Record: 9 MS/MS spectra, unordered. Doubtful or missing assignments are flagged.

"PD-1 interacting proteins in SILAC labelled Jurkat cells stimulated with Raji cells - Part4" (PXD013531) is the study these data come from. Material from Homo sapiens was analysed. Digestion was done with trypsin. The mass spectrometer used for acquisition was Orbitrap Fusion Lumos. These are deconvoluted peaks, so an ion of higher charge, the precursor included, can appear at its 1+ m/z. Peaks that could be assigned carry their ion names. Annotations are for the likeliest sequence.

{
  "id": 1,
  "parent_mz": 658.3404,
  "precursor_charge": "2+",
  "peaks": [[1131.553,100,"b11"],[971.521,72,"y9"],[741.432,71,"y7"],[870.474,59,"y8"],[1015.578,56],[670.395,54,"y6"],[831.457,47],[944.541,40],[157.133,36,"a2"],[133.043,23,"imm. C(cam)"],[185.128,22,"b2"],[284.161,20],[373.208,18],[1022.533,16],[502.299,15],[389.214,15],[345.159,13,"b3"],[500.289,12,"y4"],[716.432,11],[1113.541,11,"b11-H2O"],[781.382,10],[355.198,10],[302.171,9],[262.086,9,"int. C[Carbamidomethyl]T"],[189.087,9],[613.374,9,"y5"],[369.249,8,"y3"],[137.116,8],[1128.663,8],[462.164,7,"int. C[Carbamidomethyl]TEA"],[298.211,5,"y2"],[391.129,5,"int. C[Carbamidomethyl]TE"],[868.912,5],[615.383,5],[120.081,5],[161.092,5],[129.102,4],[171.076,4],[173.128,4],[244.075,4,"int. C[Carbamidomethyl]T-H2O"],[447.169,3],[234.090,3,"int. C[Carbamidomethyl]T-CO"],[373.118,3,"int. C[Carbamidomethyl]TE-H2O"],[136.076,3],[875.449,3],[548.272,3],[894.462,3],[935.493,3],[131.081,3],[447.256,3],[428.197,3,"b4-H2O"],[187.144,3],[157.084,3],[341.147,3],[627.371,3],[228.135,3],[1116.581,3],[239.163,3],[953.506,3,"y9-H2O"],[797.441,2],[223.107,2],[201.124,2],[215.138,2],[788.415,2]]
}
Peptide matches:
* AIC[Carbamidomethyl]TEAGLMALR[Label:13C(6)15N(4)] 0.99

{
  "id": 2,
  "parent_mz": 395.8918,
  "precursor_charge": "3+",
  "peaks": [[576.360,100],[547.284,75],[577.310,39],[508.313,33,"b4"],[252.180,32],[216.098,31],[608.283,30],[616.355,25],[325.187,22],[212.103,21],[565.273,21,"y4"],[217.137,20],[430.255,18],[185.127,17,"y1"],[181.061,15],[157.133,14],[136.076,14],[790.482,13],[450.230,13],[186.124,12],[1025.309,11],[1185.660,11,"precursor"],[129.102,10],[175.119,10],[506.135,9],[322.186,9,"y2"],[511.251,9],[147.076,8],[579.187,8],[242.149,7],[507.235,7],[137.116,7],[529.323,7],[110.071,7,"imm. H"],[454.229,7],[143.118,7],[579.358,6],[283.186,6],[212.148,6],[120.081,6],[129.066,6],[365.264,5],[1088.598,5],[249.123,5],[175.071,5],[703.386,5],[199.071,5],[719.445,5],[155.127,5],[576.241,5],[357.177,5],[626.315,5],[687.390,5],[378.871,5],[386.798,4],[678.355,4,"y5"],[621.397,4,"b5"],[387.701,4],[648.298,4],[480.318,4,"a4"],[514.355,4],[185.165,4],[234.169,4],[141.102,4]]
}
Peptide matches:
* R[Label:13C(6)15N(4)]VEILNEHR[Label:13C(6)15N(4)] 0.35
* another sequence or form 0.65

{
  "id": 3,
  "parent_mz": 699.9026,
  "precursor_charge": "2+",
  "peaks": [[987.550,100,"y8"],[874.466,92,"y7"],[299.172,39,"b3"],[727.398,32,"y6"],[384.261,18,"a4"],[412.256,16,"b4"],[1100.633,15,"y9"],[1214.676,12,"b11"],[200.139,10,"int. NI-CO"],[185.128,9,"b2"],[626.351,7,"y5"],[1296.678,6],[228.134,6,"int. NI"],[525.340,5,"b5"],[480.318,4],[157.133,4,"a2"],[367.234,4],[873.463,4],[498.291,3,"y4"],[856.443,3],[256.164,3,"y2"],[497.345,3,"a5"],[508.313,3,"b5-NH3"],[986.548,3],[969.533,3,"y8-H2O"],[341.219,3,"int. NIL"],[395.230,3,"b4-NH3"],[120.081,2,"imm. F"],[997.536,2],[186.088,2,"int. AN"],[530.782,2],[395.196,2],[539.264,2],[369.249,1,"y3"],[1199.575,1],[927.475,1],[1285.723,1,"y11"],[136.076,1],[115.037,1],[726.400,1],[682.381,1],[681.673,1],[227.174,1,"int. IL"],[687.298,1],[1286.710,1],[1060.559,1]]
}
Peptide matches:
* LANILFTQELAR[Label:13C(6)15N(4)] 0.99

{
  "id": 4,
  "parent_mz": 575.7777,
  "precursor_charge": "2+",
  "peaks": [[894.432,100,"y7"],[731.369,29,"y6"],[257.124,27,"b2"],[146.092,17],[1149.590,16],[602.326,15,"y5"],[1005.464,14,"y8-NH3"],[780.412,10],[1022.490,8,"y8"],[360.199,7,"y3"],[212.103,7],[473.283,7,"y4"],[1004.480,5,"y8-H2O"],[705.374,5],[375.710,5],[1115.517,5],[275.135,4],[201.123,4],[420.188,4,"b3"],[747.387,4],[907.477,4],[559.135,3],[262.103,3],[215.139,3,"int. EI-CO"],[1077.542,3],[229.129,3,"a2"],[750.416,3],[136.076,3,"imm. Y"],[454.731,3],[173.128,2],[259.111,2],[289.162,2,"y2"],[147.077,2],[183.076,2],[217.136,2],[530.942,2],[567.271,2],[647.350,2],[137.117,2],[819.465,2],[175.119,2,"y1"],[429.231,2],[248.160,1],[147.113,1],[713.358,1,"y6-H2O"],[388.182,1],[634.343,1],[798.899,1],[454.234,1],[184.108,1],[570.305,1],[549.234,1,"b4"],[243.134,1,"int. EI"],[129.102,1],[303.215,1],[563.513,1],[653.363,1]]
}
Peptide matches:
* [Carbamidomethyl]-AQYEEIANR 0.85
* another sequence or form 0.15

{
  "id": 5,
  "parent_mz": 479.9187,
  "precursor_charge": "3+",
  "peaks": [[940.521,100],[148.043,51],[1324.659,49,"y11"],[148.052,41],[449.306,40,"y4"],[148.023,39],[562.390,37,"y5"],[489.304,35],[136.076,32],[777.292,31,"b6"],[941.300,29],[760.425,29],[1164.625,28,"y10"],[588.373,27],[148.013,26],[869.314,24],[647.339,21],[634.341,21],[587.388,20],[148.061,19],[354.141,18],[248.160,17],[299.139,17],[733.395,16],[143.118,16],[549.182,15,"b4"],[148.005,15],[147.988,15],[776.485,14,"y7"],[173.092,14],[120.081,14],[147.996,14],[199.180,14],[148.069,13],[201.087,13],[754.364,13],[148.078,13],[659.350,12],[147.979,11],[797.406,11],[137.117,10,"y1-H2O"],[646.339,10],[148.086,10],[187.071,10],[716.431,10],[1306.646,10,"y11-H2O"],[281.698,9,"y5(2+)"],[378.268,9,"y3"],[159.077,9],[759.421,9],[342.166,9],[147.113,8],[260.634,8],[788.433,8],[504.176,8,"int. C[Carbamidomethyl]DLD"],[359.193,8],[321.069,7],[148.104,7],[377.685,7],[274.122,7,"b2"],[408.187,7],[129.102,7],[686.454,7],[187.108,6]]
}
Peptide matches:
* IC[Carbamidomethyl]C[Carbamidomethyl]DLDVLASK[Label:13C(6)15N(2)]K[Label:13C(6)15N(2)] 0.99

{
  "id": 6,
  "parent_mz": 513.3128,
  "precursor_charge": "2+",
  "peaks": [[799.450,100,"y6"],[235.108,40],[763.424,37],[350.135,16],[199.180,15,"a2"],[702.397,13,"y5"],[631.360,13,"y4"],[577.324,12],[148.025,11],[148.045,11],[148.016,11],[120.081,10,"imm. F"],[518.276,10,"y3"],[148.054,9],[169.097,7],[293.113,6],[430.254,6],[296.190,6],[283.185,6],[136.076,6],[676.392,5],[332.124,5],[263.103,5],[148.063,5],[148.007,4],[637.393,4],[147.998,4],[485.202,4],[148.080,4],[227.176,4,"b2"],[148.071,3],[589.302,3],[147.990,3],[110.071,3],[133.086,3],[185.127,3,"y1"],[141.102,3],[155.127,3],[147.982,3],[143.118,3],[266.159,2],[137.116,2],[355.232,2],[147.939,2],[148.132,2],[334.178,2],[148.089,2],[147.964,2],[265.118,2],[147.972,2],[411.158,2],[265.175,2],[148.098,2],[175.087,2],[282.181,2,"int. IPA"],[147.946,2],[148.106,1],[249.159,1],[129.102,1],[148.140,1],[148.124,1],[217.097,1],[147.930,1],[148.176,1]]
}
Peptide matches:
* IIPAIWFR[Label:13C(6)15N(4)] 0.98

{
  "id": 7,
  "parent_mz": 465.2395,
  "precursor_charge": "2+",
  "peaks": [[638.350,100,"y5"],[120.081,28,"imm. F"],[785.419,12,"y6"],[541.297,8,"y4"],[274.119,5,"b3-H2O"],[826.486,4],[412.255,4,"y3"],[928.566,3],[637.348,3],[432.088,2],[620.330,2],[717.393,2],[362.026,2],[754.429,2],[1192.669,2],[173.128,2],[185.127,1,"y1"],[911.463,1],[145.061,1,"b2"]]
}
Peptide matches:
* GSFPENLR[Label:13C(6)15N(4)] 0.99

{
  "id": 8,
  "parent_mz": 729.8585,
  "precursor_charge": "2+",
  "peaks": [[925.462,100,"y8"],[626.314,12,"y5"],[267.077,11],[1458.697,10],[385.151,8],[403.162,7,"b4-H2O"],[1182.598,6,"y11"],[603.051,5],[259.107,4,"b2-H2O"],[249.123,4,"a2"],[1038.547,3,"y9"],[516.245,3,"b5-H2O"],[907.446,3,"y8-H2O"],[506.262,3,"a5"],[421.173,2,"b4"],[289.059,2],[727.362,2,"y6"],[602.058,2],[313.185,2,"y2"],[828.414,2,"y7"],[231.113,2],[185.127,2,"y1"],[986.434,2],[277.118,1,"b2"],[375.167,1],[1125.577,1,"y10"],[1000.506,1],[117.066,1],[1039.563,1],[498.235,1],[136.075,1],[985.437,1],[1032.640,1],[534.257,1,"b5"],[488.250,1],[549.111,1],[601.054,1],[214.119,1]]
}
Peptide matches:
* EFGSLPTTPSEQR[Label:13C(6)15N(4)] 0.99

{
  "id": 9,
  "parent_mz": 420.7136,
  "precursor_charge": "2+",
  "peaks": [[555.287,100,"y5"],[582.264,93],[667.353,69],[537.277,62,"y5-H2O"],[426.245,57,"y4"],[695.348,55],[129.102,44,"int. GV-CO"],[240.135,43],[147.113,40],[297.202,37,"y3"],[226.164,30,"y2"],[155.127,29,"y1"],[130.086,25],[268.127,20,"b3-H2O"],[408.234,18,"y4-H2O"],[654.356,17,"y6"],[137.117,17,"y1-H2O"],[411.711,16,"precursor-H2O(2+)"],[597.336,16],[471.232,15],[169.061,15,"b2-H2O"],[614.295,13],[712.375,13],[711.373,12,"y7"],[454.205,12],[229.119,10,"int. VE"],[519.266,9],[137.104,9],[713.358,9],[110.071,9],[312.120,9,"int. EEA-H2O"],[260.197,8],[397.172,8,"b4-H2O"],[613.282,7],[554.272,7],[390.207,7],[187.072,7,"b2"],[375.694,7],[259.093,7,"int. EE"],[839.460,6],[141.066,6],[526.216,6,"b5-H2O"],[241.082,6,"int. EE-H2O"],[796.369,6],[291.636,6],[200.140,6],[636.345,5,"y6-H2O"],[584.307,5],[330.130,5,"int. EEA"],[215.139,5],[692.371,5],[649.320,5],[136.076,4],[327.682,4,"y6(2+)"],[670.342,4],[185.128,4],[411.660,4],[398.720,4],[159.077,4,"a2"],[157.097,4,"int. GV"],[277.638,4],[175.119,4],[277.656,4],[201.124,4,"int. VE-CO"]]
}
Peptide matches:
* EGVEEAAK[Label:13C(6)15N(2)] 0.99